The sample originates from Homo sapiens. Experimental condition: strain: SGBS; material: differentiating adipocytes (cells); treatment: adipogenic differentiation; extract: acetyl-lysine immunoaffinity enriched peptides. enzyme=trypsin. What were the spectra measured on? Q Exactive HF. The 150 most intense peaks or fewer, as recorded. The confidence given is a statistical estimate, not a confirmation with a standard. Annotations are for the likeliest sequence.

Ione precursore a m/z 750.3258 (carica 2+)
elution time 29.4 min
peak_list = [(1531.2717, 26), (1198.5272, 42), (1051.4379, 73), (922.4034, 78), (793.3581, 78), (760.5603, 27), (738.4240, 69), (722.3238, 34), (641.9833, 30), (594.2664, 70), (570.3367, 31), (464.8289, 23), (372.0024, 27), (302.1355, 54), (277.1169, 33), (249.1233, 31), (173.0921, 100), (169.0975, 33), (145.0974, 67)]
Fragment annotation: b2 173.0921, y8 922.4034, y7 793.3581, y9 1051.4379, y5 594.2664, a2 145.0974, b3 302.1355, y10 1198.5272, y6 722.3238, int. EF 277.1169, int. EF-CO 249.1233
Rank 1: TAEFEEAQTSAC(+57.02)R
Match probability: 0.99
Modified residues: carbamidomethylation on C12
Error: +0.8 ppm
Intensity explained: 71%
Backbone bonds with an ion: 7 of 12
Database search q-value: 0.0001
Source protein: Ribosome-binding protein 1 (RRBP1, Q9P2E9)
Observed mass: 1498.637 Da
Specificity: one end was not made by the enzyme
Order not fixed by the main ion series: T1-A2, T9-R13